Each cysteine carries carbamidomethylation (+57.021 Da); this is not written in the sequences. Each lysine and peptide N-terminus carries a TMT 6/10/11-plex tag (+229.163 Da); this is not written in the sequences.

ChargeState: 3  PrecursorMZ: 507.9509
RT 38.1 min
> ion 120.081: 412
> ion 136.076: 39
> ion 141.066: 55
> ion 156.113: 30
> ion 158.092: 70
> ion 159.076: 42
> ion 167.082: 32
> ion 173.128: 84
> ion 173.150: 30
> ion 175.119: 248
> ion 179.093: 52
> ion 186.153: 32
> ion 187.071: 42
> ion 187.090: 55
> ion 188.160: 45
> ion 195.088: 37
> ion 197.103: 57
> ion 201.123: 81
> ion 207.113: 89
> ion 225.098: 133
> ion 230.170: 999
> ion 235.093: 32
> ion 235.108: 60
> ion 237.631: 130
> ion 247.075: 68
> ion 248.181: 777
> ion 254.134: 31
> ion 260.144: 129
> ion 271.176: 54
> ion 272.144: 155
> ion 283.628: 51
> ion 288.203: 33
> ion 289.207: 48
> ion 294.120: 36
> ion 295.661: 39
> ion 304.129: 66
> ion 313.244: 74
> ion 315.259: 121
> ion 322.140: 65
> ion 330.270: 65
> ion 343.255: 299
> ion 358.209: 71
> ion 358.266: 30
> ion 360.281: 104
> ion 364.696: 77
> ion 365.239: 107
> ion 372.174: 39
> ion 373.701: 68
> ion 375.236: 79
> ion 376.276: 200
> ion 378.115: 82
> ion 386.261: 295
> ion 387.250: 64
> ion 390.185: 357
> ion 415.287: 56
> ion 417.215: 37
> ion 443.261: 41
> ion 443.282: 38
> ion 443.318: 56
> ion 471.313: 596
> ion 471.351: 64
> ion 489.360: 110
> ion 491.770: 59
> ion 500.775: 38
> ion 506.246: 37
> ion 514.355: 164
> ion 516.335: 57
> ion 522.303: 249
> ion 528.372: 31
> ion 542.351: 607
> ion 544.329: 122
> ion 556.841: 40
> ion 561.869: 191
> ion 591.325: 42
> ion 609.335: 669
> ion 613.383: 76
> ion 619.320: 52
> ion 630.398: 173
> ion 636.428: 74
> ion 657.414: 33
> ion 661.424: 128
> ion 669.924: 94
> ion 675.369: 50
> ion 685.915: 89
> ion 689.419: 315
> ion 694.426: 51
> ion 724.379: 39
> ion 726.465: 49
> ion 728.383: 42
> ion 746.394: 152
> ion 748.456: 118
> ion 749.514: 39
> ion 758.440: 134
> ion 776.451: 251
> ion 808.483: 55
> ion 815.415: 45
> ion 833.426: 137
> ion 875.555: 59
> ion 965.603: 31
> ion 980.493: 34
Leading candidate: LQAFSHSFSIR
Match probability: 99%
Elemental formula: C67[13C]4H109N18[15N]O18 | Calculated monoisotopic mass: 1520.8303 Da | Intensity explained: 58% | Bond coverage: 10 of 10 | From protein: Tumor protein D52 (Tpd52, A0ABK0LBP7) | Location: 268-278 | Measured neutral mass: 1520.831 Da | Order not fixed by the main ion series: none
Identified fragments: F immonium 120.081 | y1-NH3 158.092 | SI-CO internal 173.128 | y1 175.119 | SH-CO internal 197.103 | SI internal 201.123 | FS-CO internal 207.113 | SH internal 225.098 | whole tag 230.170 | FS internal 235.108 | y2-NH3 271.176 | y2 288.203 | SFS-H2O internal 304.129 | a1 315.259 | SFS internal 322.140 | b1 343.255 | y3-NH3 358.209 | y6-H2O++ 364.696 | y6++ 373.701 | y3 375.236 | y7++ 417.215 | a2 443.318 | b2 471.313 | b7-H2O++ 491.770 | b7++ 500.775 | a3 514.355 | y4 522.303 | b3 542.351 | y5-H2O 591.325 | y5 609.335 | a4 661.424 | b4 689.419 | y6-H2O 728.383 | y6 746.394 | a5 748.456 | b5-H2O 758.440 | b5 776.451 | y7-H2O 815.415 | y7 833.426 | y8 980.493

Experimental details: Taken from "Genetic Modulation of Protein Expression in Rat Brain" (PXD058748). Sample: Rattus norvegicus. Sample conditions: material: whole brain. The proteins had been digested by trypsin. Instrument = Orbitrap Fusion; fragmentation = HCD.